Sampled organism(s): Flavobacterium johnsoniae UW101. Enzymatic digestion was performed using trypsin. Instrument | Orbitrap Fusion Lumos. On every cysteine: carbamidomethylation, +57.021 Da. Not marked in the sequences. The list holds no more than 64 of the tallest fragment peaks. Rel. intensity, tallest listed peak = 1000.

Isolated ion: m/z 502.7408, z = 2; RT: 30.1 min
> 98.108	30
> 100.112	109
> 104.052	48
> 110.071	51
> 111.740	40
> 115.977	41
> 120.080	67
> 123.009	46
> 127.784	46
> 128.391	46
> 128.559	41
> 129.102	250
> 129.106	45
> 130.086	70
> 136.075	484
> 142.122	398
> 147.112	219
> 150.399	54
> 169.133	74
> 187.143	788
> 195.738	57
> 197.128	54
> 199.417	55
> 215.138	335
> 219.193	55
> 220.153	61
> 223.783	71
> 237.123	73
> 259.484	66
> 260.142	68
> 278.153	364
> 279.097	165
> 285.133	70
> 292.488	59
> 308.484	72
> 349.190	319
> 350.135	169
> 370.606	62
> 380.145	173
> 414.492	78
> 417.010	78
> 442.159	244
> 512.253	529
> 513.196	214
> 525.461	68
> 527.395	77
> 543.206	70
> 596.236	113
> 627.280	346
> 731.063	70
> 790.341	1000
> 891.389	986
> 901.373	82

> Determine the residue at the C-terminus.
The residue is lysine (K).

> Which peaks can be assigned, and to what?
104.052 [imm M], 129.102 [y1-H2O], 130.086 [y1-NH3], 136.075 [imm Y], 147.112 [y1], 187.143 [a2], 197.128 [b2-H2O], 215.138 [b2], 260.142 [y2-H2O], 278.153 [y2], 279.097 [internal-YD], 349.190 [y3], 350.135 [internal-DYA], 380.145 [internal-TYD], 442.159 [internal-YDY], 512.253 [y4], 513.196 [internal-YDYA], 543.206 [internal-TYDY], 627.280 [y5], 790.341 [y6], 891.389 [y7]

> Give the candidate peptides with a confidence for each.
ITYDYAMK
Probability correct: 0.99

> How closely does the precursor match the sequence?
theoretical_mz=502.7415; error=-1.4 ppm.